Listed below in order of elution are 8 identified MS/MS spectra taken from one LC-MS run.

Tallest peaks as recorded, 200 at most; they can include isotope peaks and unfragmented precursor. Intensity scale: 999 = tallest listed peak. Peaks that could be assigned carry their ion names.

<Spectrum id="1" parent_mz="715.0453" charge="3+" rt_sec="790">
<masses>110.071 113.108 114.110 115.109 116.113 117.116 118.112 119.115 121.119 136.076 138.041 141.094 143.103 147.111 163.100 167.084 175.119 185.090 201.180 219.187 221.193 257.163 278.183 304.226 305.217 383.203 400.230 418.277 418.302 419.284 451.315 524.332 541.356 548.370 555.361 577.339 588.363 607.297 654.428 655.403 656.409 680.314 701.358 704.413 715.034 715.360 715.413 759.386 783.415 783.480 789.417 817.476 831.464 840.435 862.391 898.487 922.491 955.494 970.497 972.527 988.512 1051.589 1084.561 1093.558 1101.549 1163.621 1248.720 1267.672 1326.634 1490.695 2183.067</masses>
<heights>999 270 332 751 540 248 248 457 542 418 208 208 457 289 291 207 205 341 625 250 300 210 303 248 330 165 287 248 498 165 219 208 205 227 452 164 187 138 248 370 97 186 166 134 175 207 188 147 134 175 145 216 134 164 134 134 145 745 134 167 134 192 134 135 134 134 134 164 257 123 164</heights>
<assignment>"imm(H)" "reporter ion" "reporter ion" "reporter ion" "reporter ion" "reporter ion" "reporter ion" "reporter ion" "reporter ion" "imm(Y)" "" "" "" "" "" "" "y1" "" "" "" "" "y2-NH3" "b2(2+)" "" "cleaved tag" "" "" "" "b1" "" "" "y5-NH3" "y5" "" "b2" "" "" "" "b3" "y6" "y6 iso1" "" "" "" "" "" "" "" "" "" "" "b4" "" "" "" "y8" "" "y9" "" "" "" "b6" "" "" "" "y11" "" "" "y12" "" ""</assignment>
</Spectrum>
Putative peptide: [iTRAQ8plex]-IHVYYAHGQDNPGLVR (prob. 99%)
Mass error: -6.4 ppm

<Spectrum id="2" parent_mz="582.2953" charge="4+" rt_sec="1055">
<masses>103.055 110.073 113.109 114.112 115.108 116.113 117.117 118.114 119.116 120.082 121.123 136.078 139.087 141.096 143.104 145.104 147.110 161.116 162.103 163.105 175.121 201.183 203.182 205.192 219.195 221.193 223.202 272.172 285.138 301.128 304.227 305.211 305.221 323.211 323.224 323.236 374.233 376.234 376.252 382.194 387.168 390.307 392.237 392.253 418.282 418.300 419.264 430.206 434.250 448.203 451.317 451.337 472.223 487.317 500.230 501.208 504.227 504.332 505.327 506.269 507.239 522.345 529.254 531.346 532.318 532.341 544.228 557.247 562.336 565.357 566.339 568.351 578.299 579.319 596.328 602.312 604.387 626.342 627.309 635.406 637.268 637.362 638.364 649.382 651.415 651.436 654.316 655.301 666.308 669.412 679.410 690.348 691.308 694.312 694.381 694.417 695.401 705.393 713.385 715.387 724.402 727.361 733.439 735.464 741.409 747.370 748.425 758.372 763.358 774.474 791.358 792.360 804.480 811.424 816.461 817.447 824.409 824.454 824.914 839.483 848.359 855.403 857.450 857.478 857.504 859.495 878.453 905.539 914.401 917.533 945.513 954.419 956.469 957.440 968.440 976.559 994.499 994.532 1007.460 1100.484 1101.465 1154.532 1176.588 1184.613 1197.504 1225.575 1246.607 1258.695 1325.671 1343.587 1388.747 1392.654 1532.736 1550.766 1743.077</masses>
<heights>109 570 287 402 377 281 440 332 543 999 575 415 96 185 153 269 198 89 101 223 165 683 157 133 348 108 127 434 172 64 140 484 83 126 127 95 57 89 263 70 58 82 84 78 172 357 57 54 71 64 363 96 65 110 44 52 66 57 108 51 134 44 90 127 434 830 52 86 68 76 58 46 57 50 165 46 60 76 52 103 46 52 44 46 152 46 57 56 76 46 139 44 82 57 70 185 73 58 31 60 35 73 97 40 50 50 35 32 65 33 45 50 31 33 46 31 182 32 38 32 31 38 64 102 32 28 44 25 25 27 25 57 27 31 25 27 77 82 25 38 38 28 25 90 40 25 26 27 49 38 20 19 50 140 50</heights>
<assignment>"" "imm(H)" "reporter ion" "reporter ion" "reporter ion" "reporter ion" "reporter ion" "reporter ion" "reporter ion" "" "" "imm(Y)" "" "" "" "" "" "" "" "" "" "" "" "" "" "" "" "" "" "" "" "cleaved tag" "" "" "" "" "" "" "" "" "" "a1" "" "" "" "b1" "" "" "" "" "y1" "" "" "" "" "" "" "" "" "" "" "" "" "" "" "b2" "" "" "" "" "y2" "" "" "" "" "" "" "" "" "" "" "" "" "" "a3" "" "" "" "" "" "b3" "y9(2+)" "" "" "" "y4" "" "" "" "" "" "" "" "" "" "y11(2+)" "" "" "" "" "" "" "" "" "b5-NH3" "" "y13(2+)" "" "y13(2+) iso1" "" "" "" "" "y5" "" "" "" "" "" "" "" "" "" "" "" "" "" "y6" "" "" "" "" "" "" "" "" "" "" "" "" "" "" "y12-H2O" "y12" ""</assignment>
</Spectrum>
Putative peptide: [iTRAQ8plex]-INFPGGGTHFHYGADK[iTRAQ8plex] (prob. 99%)
Mass error: -25.5 ppm

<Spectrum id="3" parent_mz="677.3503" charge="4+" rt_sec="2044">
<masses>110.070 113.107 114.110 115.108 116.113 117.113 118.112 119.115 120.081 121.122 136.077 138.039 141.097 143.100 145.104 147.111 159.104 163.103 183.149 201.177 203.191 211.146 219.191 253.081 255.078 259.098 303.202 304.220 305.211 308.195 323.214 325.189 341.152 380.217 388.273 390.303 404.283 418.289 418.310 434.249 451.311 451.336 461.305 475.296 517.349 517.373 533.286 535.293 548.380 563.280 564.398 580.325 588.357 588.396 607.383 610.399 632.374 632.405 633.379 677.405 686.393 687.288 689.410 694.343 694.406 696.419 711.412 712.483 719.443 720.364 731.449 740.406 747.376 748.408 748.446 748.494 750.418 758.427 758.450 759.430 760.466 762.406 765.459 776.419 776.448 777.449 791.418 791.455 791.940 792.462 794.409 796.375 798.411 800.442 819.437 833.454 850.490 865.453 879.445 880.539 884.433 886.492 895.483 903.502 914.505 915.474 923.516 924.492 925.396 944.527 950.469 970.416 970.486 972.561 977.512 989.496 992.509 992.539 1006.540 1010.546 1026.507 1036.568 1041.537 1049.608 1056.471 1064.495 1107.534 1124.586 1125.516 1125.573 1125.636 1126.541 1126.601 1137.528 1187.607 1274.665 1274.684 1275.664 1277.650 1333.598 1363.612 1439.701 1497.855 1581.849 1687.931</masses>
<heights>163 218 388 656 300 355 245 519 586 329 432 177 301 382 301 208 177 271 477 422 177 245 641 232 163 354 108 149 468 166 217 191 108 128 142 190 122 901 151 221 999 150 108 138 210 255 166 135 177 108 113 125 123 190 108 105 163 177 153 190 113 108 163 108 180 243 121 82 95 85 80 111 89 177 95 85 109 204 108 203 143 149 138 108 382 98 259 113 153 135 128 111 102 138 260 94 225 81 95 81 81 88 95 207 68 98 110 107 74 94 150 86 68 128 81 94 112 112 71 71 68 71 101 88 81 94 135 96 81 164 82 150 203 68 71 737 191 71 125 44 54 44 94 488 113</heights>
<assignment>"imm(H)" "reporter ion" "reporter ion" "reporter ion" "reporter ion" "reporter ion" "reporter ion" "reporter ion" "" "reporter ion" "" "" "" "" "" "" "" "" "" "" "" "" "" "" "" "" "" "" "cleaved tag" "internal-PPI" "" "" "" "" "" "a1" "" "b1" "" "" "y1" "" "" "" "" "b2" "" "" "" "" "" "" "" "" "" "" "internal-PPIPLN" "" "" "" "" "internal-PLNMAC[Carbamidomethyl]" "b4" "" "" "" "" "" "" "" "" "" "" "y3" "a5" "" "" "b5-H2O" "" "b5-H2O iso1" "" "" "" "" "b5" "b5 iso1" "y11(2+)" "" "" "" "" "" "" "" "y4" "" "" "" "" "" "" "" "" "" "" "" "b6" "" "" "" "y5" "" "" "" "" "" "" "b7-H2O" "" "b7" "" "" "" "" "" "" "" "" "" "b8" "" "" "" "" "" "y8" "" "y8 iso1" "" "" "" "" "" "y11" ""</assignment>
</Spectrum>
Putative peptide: [iTRAQ8plex]-IVDGSFSDPPIPLNMAC[Carbamidomethyl]HK[iTRAQ8plex] (prob. 99%)
Mass error: -15.1 ppm

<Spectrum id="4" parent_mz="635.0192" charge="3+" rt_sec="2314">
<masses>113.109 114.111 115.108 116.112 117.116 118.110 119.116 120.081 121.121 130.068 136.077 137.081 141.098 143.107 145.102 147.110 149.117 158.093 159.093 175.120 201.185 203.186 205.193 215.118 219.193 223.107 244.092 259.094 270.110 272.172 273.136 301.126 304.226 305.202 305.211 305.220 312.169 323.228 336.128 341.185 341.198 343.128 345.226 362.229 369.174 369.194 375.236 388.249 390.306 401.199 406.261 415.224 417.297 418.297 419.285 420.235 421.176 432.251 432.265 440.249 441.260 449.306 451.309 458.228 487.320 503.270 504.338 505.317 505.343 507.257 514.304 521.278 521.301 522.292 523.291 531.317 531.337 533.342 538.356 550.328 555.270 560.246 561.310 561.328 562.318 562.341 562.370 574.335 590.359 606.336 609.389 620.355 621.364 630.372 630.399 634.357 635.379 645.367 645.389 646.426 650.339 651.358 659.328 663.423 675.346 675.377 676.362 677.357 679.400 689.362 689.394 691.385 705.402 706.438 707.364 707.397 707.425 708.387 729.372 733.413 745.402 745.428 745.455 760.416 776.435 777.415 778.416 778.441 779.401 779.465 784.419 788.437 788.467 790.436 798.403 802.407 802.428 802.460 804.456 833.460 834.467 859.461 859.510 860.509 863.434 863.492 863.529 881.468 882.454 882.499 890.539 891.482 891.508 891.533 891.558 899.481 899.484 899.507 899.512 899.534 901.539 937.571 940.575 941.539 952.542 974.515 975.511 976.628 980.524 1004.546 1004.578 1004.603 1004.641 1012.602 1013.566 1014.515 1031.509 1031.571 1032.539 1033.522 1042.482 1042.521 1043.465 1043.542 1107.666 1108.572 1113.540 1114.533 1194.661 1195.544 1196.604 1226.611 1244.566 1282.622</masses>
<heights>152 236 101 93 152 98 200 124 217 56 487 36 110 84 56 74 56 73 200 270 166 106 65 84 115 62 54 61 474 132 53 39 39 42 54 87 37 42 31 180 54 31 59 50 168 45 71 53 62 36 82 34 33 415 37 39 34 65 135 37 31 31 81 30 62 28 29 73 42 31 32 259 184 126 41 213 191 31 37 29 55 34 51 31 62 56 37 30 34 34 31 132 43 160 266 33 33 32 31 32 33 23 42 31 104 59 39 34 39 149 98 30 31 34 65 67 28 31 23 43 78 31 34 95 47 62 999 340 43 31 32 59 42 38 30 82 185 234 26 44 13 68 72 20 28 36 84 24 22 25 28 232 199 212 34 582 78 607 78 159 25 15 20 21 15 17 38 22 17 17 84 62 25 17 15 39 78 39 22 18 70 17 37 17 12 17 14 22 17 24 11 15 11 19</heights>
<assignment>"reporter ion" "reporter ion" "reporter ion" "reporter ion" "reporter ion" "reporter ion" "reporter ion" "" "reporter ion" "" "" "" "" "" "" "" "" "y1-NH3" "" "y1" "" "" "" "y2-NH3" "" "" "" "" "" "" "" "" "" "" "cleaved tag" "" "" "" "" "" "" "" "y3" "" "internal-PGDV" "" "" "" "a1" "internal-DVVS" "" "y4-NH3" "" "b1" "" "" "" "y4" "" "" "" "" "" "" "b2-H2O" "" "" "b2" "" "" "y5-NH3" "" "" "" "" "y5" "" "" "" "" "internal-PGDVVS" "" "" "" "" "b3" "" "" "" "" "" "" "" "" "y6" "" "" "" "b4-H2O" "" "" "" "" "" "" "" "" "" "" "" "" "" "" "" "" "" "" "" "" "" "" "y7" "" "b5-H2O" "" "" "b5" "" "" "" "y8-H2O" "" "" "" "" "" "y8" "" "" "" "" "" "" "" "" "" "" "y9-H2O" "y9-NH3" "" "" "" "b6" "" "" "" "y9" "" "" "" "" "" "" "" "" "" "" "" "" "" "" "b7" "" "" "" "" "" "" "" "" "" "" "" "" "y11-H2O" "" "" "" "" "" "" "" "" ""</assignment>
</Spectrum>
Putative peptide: [iTRAQ8plex]-LSGTDLLPGDVVSIGR (prob. 99%)
Mass error: -19.5 ppm

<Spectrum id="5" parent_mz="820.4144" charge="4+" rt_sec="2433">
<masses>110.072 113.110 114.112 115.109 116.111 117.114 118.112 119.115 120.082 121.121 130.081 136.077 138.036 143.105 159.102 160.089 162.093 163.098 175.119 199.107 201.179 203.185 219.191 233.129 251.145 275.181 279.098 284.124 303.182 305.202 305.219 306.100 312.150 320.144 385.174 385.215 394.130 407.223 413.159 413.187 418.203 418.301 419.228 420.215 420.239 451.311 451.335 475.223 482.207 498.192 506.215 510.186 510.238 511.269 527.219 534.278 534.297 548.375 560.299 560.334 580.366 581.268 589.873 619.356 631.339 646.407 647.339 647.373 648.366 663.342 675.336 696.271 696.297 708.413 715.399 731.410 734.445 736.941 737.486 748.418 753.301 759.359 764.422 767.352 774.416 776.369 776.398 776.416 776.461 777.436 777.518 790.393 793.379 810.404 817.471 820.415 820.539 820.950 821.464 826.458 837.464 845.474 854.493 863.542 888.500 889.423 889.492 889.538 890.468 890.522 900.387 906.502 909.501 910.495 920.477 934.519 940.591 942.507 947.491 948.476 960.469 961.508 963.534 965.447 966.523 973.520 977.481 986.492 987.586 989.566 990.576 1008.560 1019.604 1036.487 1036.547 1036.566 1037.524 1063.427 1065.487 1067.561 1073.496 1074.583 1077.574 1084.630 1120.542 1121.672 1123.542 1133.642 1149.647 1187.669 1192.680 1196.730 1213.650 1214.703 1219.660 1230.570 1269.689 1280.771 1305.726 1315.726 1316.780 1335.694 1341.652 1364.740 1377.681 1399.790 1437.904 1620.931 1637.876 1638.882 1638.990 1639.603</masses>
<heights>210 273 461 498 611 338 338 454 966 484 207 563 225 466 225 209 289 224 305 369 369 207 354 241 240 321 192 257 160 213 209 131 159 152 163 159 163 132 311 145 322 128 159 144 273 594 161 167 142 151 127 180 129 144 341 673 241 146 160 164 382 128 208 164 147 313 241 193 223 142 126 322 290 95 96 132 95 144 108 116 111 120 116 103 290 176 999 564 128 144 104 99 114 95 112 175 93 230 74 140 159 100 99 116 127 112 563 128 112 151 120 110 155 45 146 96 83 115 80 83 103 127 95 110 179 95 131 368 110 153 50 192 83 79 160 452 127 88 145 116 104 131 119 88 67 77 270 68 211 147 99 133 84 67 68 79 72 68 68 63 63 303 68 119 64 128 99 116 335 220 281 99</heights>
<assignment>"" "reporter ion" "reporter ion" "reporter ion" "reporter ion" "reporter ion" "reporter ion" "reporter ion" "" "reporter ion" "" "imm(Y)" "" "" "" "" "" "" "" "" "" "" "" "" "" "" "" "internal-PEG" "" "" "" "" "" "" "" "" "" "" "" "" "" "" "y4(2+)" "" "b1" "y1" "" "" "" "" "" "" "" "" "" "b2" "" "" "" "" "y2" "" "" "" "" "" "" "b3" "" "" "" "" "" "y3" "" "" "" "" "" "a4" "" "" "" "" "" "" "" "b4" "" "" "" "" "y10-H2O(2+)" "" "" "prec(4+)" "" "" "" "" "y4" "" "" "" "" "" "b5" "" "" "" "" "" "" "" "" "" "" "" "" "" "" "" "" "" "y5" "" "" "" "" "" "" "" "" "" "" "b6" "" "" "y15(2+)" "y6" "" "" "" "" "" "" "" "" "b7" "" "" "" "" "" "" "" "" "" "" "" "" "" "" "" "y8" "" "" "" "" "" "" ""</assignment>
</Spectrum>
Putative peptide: [iTRAQ8plex]-DNIEIFIPEGENPEFYTEEQEK[iTRAQ8plex] (prob. 99%)
Mass error: +4.8 ppm

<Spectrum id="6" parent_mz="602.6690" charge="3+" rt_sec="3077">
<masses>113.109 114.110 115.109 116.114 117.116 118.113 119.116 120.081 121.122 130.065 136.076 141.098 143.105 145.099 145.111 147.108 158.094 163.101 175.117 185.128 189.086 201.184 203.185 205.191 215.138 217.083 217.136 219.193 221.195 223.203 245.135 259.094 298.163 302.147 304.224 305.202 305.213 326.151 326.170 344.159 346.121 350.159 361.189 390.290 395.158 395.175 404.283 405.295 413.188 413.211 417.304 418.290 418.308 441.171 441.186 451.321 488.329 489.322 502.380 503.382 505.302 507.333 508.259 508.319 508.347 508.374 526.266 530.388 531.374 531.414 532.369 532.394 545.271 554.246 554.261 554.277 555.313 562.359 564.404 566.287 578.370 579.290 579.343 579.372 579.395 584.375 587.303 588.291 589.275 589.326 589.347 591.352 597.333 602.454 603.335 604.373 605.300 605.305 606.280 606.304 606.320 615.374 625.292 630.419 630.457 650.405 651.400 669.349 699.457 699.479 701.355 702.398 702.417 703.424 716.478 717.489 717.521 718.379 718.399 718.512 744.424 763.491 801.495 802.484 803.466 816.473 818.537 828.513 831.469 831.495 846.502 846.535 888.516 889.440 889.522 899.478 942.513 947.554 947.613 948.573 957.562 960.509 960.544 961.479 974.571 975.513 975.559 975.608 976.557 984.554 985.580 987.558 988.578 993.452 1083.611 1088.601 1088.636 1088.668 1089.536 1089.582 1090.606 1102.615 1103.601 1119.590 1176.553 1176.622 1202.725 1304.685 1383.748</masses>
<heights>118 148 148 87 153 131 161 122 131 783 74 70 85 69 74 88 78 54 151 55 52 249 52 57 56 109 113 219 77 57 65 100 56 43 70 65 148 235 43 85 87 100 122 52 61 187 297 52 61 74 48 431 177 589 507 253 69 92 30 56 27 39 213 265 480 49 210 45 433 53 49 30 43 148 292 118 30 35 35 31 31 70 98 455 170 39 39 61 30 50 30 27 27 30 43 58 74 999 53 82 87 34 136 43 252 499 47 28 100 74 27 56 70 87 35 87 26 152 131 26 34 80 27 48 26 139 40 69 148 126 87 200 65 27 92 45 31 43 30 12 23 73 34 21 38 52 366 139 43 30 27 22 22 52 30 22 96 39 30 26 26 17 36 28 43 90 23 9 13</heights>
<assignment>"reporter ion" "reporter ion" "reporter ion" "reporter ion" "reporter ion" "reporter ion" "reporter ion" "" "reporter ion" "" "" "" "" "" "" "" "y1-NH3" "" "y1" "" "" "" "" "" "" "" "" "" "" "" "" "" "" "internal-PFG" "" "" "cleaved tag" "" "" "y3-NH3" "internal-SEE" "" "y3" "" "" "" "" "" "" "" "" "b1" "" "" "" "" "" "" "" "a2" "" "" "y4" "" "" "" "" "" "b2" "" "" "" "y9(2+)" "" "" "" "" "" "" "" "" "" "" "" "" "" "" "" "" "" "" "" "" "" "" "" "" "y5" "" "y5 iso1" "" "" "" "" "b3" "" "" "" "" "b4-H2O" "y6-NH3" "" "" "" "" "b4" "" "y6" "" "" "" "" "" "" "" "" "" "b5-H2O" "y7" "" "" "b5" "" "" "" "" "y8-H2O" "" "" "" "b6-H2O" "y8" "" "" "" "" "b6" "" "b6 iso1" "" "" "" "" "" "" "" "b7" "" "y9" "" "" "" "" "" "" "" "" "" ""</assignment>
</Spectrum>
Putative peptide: [iTRAQ8plex]-LLVSEELLPFGER (prob. 99%)
Mass error: -21.6 ppm

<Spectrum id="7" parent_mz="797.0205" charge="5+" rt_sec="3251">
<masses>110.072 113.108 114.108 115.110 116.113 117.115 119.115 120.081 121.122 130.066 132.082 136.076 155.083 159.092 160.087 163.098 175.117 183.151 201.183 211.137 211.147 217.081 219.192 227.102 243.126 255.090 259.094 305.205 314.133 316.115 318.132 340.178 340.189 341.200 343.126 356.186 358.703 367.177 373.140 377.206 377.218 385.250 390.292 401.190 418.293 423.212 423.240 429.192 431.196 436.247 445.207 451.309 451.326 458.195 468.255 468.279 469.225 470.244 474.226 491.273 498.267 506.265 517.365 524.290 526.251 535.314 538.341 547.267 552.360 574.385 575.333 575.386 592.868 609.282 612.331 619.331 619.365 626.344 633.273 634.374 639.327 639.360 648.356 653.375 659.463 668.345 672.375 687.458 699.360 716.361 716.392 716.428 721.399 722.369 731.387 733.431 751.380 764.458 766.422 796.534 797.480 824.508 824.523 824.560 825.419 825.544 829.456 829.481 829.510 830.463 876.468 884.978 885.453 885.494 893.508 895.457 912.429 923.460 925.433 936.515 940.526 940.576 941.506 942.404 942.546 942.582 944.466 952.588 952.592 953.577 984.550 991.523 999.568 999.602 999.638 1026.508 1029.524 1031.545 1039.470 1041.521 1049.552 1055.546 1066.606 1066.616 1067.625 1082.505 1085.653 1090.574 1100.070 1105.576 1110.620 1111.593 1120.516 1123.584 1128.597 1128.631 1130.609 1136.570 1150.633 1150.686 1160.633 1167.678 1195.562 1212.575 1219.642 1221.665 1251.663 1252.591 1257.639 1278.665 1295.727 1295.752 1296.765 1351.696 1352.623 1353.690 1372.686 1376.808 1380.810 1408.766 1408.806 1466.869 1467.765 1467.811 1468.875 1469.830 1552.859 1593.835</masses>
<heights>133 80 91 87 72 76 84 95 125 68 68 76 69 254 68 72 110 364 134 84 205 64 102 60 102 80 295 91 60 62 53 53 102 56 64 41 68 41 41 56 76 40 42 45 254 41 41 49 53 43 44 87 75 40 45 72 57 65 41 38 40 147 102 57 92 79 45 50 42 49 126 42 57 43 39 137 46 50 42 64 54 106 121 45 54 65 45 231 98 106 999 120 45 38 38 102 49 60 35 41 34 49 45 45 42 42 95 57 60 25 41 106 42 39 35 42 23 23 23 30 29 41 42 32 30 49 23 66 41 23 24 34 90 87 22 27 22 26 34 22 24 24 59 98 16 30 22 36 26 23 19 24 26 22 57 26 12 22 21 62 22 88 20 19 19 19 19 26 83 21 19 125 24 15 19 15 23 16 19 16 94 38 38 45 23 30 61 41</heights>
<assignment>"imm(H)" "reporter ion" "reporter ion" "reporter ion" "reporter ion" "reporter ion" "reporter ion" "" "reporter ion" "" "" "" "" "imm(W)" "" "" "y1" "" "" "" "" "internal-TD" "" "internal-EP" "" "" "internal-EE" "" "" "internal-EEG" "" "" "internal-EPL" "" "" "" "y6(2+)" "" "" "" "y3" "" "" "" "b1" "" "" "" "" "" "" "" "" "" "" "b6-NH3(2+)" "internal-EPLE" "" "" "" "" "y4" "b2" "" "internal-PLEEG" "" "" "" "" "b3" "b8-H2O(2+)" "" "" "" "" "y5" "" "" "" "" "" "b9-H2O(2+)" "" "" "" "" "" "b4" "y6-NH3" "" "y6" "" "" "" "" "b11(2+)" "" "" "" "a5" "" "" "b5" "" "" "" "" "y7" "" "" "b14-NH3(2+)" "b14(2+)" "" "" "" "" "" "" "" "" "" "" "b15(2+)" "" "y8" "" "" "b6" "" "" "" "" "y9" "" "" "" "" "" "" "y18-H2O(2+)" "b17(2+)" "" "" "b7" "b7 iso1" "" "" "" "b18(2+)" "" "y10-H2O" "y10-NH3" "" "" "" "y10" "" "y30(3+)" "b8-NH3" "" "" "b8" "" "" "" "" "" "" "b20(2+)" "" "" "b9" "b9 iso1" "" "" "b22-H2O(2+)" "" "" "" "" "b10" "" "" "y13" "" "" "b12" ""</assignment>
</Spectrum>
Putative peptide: [iTRAQ8plex]-IVGLHQNTQIGSTDITDTWEPLEEGLLPLETTR (prob. 99%)
Mass error: -0.6 ppm

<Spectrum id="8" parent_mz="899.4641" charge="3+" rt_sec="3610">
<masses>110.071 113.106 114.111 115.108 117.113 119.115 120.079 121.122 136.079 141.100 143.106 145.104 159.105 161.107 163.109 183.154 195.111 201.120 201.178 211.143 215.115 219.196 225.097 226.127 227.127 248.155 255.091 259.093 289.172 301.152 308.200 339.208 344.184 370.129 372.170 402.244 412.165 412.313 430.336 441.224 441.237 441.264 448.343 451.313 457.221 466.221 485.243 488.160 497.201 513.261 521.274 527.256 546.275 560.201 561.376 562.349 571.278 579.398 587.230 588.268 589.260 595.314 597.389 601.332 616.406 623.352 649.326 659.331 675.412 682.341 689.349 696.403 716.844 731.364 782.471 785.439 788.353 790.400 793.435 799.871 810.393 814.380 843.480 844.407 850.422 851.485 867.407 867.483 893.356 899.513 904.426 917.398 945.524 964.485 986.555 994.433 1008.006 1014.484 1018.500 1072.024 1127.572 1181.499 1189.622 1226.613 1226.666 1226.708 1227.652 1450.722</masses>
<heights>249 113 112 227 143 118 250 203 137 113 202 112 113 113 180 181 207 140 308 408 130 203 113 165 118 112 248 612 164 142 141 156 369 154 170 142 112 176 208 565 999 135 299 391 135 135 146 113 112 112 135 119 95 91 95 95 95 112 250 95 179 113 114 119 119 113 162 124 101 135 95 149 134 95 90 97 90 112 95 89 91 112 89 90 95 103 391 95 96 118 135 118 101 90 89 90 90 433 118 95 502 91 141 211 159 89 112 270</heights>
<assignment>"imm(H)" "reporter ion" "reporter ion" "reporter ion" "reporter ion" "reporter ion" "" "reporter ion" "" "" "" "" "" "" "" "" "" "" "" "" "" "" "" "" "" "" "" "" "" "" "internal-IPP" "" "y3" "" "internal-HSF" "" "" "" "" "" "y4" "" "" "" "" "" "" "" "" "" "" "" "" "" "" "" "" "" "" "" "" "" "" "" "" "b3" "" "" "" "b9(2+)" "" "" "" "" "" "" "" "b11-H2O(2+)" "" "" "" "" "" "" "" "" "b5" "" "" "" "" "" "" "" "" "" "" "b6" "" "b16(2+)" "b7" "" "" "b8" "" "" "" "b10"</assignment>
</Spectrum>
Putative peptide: [iTRAQ8plex]-GNFEDFLVHSFLSTDEIPPLD (prob. 99%)
Mass error: +14.1 ppm

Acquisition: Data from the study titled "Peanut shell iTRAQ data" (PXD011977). Organism: Arachis hypogaea. Experimental condition: run type: fraction series; material: shell; extract: high-pH reversed-phase peptide fraction; itraq channels: mixed treatment conditions. The digest was prepared with trypsin. The instrument in this experiment was TripleTOF 5600.